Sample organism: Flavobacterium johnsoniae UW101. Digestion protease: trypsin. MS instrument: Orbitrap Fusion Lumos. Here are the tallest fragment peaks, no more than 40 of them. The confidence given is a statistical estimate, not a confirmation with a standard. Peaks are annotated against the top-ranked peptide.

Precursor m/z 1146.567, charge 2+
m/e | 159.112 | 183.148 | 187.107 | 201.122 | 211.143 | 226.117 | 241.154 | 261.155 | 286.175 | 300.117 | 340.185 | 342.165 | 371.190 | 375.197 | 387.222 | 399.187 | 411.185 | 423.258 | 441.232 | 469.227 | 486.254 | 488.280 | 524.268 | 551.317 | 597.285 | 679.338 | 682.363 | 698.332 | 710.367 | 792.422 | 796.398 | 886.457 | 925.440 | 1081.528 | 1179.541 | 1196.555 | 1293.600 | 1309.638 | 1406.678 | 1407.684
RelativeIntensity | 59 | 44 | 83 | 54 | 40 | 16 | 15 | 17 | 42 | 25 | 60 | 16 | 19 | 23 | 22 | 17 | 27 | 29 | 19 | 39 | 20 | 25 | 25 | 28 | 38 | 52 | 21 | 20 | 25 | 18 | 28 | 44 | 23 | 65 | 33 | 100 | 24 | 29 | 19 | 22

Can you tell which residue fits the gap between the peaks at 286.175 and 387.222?
Observed difference: 101.047. Matching residue: threonine (T). Residue mass: 101.048.

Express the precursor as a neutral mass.
2291.119 Da, from (m/z − 1.00728) × 2.

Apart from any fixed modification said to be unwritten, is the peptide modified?
Yes, it has deamidation on N11.

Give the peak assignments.
423.258 y3 +YIK | 551.317 y4 +Q | 796.398 y6 +NM | 925.440 y7 +E | 1081.528 y9 +GV | 1196.555 y10 +N(deam) | 1309.638 y11 +I | 187.107 b2 +SV | 286.175 b3 +V | 387.222 b4 +T | 159.112 a2 | 183.148 internal PL-CO | 201.122 internal VT | 211.143 internal PL | 340.185 internal PLE | 371.190 internal EQI | 441.232 internal TPLE | 469.227 internal PLEE | 597.285 internal PLEEQ | 710.367 internal PLEEQI

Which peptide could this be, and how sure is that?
{"SVVTPLEEQIN(deam)GVENMQYIK": "99%"}